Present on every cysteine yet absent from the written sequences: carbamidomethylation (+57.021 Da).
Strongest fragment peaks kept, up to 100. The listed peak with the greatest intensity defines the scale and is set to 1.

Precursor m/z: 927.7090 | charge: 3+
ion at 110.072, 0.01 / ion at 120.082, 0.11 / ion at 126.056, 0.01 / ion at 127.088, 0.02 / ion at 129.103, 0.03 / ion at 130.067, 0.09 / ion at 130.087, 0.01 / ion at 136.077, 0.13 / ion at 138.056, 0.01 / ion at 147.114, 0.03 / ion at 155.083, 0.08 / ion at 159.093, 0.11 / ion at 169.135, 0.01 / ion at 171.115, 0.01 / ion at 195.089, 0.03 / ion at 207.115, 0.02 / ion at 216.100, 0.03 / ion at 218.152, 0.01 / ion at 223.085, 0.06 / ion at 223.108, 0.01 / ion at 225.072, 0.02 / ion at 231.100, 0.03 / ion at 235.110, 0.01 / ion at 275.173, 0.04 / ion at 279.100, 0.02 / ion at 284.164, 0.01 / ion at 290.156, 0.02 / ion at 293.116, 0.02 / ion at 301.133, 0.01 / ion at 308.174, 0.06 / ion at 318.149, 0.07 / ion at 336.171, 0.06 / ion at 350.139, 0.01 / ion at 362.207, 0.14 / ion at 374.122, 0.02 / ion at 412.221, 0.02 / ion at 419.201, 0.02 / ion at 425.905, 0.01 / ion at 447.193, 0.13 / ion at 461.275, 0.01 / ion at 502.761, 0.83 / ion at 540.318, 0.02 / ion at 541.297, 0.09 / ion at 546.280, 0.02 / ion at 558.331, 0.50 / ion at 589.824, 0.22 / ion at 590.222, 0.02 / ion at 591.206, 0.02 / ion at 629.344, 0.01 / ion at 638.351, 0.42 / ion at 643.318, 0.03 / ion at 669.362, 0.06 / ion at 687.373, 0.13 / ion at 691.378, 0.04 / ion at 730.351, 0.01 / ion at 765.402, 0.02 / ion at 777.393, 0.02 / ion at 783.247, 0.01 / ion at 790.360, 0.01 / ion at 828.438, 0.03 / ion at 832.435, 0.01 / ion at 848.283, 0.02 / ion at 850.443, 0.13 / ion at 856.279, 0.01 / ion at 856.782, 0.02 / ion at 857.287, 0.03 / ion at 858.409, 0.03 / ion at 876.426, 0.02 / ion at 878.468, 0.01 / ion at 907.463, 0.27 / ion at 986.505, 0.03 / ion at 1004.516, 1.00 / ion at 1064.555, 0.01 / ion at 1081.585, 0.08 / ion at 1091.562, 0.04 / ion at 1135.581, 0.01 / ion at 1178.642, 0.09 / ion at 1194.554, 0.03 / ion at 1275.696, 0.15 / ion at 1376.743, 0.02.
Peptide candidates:
1. [Carbamyl]-DCWNTEGSYDCVCSPGYEPVSGAK - 90%
Modifications: carbamylation on the N-terminus
Mass error: +9.4 ppm
Bonds covered: 11 of 23
Explained peaks: 127.088 = PG-CO internal, 129.103 = y1-H2O, 130.087 = y1-NH3, 136.077 = immonium Y, 147.114 = y1, 155.083 = PG internal, 159.093 = immonium W, 216.100 = NT internal, 218.152 = y2, 231.100 = TE internal, 275.173 = y3, 279.100 = YD internal, 284.164 = PVS internal, 293.116 = YE internal, 301.133 = WN internal, 318.149 = PGY internal, 350.139 = GYE internal, 362.207 = y4, 412.221 = PVSGA internal, 447.193 = PGYE internal, 461.275 = y5, 502.761 = y10++, 540.318 = y6-H2O, 546.280 = y11++, 558.331 = y6, 643.318 = PGYEPV internal, 669.362 = y7-H2O, 687.373 = y7, 832.435 = y8-H2O, 850.443 = y8, 907.463 = y9, 986.505 = y10-H2O, 1004.516 = y10

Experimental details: The sample originates from Homo sapiens. Fragmentation was done with HCD.